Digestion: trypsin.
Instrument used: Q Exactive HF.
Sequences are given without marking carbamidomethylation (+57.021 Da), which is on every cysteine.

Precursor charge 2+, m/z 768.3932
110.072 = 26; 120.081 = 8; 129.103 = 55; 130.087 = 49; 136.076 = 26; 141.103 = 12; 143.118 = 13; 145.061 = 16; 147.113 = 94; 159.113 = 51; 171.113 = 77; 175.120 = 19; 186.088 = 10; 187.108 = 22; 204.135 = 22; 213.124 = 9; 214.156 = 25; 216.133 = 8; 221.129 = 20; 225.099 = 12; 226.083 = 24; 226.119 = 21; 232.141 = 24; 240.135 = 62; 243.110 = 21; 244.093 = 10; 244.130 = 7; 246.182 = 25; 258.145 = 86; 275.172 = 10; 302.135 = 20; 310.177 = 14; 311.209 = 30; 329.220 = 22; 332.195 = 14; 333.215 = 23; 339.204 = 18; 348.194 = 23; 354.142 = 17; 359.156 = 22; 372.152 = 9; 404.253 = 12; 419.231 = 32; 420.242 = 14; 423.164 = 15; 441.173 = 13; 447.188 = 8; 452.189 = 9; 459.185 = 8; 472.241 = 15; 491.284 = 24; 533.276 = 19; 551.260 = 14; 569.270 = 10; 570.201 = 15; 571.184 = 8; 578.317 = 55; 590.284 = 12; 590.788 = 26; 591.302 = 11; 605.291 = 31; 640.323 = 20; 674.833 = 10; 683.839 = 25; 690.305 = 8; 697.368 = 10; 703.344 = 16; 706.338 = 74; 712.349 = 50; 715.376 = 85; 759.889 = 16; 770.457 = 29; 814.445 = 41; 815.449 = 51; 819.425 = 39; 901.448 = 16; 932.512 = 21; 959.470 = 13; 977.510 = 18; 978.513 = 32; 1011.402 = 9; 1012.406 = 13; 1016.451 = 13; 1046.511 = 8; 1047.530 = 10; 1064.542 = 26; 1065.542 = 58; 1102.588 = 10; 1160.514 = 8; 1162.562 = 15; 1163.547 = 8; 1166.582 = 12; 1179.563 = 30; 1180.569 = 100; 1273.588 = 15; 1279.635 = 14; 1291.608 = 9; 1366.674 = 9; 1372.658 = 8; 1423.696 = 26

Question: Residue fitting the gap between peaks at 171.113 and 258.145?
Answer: A gap of 87.032 fits serine (S), residue mass 87.032.

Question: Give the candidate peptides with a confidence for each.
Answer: {"IGSVDSYVHSSASVK": "99%"}

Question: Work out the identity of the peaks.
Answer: y1 = 147.113 | y2 = 246.182 | y3 = 333.215 | y4 = 404.253 | y5 = 491.284 | y6 = 578.317 | y7 = 715.376 | y8 = 814.445 | y9 = 977.510 | y10 = 1064.542 | y11 = 1179.563 | y11 2+ = 590.284 | b2 = 171.113 | b3 = 258.145 | b5 = 472.241 | y1-H2O = 129.103 | y1-NH3 = 130.087 | y7-H2O = 697.368 | b3-H2O = 240.135 | b4-H2O = 339.204 | a2 = 143.118 | GSV-H2O internal = 226.119 | GSV internal = 244.130 | SVD internal = 302.135 | GSVD internal = 359.156 | H immonium = 110.072 | Y immonium = 136.076

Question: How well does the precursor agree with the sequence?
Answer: Error in ppm: +5.9 (calculated m/z 768.3886).

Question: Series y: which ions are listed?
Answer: y1, y2, y3, y4, y5, y6, y7, y8, y9, y10 and y11.

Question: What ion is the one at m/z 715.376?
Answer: It is y7 at m/z 715.376: the last 7 residues (HSSASVK), charge 1+.

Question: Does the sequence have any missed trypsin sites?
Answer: Count: 0.